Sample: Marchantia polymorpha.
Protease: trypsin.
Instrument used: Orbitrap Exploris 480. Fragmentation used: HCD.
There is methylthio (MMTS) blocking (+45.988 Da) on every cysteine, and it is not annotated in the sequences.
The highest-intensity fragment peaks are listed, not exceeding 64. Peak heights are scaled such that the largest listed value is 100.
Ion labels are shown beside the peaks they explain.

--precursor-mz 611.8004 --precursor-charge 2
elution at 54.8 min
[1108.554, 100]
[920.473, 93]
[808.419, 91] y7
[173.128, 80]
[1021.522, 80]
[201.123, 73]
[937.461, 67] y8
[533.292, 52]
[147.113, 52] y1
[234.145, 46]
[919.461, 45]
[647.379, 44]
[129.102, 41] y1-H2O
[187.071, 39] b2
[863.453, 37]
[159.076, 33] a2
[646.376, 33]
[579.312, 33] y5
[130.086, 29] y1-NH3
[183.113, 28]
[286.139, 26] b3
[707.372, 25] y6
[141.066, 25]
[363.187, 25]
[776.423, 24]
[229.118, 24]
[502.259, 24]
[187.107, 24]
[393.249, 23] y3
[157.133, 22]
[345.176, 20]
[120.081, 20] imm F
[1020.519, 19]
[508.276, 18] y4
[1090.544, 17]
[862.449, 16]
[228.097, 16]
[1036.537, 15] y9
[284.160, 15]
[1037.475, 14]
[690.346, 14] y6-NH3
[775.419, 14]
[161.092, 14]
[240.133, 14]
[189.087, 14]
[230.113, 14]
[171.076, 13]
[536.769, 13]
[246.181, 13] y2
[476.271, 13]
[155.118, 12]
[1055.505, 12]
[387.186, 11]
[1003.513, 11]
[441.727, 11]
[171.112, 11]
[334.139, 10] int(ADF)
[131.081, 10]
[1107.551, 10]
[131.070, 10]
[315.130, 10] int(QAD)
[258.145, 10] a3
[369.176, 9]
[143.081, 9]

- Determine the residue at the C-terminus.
  K, lysine.

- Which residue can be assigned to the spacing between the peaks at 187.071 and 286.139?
  Gap of 99.068 observed, consistent with residue mass 99.068 for valine (V).

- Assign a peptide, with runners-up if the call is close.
  ADVETQADFVK
Estimated confidence: very high, 99%
Another precursor seems to contribute: ISTGSELGLESK, charge 2, m/z 610.82; its peaks: b2 201.123, y2 234.145, y3 363.187, y4 476.271, y5 533.292, y6 646.376, y7 775.419, y8 862.449, y10 1020.519, y11 1107.551